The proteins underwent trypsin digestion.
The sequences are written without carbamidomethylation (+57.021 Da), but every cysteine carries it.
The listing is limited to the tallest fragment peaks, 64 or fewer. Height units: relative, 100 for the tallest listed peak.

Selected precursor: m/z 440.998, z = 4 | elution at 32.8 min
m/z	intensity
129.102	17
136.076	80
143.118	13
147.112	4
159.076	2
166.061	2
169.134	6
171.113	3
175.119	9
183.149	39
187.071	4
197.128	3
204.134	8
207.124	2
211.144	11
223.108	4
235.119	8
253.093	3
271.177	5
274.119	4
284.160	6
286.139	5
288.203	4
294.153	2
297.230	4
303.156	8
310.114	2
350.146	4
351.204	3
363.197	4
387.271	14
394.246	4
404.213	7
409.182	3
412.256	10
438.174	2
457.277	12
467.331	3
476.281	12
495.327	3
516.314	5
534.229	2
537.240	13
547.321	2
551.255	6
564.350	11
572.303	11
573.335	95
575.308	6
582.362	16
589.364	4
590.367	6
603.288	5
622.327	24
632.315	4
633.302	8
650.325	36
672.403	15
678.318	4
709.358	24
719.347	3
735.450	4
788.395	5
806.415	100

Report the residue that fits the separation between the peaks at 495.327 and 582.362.
Gap: 87.035 | Match: serine (S) | Residue mass: 87.032

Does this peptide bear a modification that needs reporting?
No reportable modification.

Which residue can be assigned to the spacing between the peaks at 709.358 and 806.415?
The peaks are 97.057 apart, matching proline (P) with residue mass 97.053.

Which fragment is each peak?
147.112	y1 +K
204.134	y2 +G
457.277	y5 +GPV
572.303	y6 +D
709.358	y7 +H
806.415	y8 +P
171.113	b2 +GI
495.327	b5 +KPV
582.362	b6 +S
129.102	y1-H2O
564.350	b6-H2O
143.118	a2
467.331	a5
284.160	internal PVS
310.114	internal HDG
350.146	internal PHD
412.256	internal KPVS
603.288	internal PHDGPV
136.076	imm Y

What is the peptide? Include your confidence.
GIKPVSYPIPHDGPVGK 99%
Probably co-isolated: VGHDQLVGEVIR [z=3] - y1 175.119, y2 288.203, b3 294.153, y3 387.271, b4 409.182, y4 516.314, b5 537.240, y5 573.335, b6 650.325, y6 672.403